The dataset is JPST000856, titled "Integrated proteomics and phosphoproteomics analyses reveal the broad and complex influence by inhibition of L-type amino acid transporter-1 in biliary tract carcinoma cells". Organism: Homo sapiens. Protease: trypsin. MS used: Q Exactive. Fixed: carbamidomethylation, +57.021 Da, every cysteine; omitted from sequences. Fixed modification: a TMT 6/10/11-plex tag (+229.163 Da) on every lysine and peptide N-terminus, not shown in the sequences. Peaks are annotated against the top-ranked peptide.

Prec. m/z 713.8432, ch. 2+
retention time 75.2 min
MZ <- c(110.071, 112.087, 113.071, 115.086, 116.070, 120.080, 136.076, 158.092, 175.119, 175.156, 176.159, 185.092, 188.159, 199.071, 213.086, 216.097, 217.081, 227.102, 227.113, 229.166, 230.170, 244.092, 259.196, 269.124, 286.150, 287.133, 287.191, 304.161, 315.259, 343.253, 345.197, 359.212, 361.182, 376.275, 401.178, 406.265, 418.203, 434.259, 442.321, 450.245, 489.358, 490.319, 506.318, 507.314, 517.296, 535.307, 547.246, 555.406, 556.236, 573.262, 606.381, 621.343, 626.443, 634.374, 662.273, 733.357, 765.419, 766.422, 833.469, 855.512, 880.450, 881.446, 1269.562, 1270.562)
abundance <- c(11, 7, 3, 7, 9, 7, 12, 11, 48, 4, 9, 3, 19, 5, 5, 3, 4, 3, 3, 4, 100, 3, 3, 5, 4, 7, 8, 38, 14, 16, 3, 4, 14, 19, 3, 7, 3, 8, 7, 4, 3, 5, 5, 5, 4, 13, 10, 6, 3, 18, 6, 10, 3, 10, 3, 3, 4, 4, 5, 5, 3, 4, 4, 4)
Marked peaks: 175.12 -> y1+ +R | 304.16 -> y2+ +E | 418.20 -> y3+ +N | 547.25 -> y4+ +E | 662.27 -> y5+ +N(+0.98) | 287.19 -> b1+ +G | 434.26 -> b2+ +F | 535.31 -> b3+ +T | 634.37 -> b4+ +V | 765.42 -> b5+ +M | 880.45 -> b6+ +N(+0.98) | 158.09 -> y1-NH3+ | 286.15 -> y2-H2O+ | 287.13 -> y2-NH3+ | 401.18 -> y3-NH3+ | 517.30 -> b3-H2O+ | 259.20 -> a1+ | 406.27 -> a2+ | 507.31 -> a3+ | 606.38 -> a4+ | 112.09 -> R-NH3 immonium | 120.08 -> F immonium | 230.17 -> whole tag
Likeliest peptide: GFTVMN(+0.98)ENER
Conf.: near certain
Modifications: deamidation on N6
Formula: C57[13C]4H96N15[15N]O21S
Calculated monoisotopic mass: 1425.6761 Da
Share of listed intensity explained: 53%
Cleavages seen: 9 of 9
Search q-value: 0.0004
Organism: Homo sapiens
Stretches of unproven order: none